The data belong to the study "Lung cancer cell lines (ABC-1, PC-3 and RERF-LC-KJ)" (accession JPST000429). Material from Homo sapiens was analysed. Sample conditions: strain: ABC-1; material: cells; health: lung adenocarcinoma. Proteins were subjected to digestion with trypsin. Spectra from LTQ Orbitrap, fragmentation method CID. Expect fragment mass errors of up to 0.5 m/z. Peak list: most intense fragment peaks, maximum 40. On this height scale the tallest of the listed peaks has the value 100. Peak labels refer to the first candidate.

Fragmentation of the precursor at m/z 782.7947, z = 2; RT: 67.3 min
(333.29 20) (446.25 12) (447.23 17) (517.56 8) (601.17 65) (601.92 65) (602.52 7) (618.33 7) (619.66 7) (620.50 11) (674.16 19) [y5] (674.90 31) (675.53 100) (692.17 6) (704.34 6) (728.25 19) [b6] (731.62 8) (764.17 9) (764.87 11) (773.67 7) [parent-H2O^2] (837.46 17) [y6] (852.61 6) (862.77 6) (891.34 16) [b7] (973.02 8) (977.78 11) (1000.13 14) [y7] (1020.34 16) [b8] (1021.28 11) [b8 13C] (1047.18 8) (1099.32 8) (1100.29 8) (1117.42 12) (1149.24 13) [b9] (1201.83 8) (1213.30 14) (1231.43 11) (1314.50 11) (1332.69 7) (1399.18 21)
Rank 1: GYNDDYYEESYF
Estimated probability: 0.99
Mods: none
Formula: C72H85N13O27
Calculated monoisotopic mass: 1563.5678 Da
Intensity explained: 20%
Backbone bonds with an ion: 5 of 11
Source protein: Emerin (EMD, P50402)
Position in protein: 89-100
Specificity: one end was not made by the enzyme
Order taken from the database: G1-D5, S10-F12